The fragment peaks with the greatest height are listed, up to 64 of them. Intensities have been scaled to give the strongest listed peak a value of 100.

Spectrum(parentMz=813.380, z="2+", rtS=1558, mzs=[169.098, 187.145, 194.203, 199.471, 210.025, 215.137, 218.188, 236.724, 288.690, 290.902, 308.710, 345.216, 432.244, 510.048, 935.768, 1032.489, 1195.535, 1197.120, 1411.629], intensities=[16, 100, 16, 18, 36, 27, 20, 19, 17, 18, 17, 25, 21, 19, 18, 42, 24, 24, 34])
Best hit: TLDTYINEEDSPTK
Assignment confidence: 90%
Mods: none | Formula: C69H108N16O29 | Calculated mass: 1624.7468 Da | Matched intensity: 53% | Bonds covered: 5 of 13 | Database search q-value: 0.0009 | Neutral mass: 1624.745 Da
Ions assigned:
a2: 187.145
b2: 215.137
y3: 345.216
y4: 432.244
y9: 1032.489
y10: 1195.535
y12: 1411.629

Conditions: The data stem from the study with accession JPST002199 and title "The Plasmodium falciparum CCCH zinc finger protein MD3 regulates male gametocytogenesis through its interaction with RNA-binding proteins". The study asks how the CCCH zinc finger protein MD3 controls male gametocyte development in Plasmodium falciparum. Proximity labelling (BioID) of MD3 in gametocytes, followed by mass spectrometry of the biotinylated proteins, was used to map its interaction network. Conditions of this sample: organism: Plasmodium falciparum. Protein cleavage by trypsin. Dissociation method: HCD.